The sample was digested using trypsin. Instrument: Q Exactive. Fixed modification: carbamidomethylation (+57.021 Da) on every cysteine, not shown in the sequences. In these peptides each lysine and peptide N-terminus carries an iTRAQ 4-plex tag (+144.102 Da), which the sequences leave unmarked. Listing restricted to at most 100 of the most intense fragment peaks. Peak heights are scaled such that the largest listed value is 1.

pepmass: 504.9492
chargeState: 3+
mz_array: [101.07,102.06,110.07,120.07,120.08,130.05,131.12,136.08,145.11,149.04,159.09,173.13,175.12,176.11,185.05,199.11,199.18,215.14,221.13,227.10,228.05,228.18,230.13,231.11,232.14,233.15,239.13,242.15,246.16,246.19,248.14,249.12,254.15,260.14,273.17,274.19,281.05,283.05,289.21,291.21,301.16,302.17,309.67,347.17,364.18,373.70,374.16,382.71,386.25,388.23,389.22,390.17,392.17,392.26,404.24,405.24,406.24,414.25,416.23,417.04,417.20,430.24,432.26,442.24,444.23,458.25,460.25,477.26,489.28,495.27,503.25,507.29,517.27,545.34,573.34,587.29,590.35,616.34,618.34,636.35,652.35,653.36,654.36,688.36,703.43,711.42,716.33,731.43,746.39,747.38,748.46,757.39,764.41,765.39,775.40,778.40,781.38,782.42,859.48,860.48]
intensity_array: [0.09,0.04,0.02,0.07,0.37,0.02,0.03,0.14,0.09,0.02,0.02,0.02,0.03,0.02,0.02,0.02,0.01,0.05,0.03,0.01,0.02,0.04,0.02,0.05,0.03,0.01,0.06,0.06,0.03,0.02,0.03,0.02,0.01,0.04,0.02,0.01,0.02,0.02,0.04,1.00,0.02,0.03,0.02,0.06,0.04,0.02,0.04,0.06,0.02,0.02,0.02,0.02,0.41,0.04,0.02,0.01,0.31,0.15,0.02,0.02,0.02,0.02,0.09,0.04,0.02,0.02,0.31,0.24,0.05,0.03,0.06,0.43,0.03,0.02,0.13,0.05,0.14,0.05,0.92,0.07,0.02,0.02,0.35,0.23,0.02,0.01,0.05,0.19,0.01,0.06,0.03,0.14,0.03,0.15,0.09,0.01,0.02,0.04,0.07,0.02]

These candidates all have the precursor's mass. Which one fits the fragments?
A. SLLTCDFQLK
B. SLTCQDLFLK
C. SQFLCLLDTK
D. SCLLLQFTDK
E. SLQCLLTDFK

Choose D, SCLLLQFTDK. Totals of matched b and y ions: 2 for A, 2 for B, 5 for C, 11 for D and 5 for E.

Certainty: very strong, 99%
Marked peaks: 291.21 y1; 406.24 y2; 507.29 y3; 254.15 y3²⁺; 654.36 y4; 782.42 y5; 232.14 b1; 392.17 b2; 618.34 b4; 731.43 b5; 859.48 b6; 274.19 y1-NH3; 388.23 y2-H2O; 389.22 y2-NH3; 489.28 y3-H2O; 636.35 y4-H2O; 764.41 y5-H2O; 765.39 y5-NH3; 382.71 y5-H2O²⁺; 374.16 b2-H2O; 364.18 a2; 477.26 a3; 590.35 a4; 703.43 a5; 221.13 internal-FT-CO; 231.11 internal-FT-H2O; 242.15 internal-LQ; 249.12 internal-FT; 101.07 immonium Q; 120.08 immonium F; 145.11 tag ion